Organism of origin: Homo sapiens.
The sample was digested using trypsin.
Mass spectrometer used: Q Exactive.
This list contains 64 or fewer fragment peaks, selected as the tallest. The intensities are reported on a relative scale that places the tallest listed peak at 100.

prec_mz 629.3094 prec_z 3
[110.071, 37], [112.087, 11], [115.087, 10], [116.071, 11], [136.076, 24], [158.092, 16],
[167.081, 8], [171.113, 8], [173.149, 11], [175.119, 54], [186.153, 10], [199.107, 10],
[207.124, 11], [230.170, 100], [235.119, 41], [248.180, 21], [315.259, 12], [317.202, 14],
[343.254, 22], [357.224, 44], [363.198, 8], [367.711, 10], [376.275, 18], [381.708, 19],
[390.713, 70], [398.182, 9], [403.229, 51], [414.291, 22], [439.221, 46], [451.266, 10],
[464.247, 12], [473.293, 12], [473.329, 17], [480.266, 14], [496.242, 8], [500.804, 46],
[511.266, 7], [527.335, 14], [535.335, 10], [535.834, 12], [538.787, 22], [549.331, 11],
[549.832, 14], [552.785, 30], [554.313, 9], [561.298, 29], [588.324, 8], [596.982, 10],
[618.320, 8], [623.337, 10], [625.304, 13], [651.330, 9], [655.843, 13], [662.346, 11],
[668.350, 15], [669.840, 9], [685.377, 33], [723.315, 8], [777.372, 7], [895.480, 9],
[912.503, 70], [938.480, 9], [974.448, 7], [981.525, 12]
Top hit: (tmt)-SYGS(ph)RNGGIPHYLR
Probability: 90%
PTMs: a TMT 6/10/11-plex tag on the N-terminus and phosphorylation on S4
Mass error: -7.2 ppm
Bond coverage: 7 of 13
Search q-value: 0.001
Species: Homo sapiens
Annotated peaks: 110.071 Imm-H | 112.087 Imm-R-17 | 136.076 Imm-Y | 158.092 y_1-17 | 175.119 y_1 | 230.170 intact tag | 317.202 b_1 | 381.708 b_5-98^2 | 398.182 internal PHY | 451.266 y_3 | 480.266 b_2 | 511.266 internal IPHY | 588.324 y_4 | 668.350 y_5-17 | 685.377 y_5 | 895.480 y_8-17 | 912.503 y_8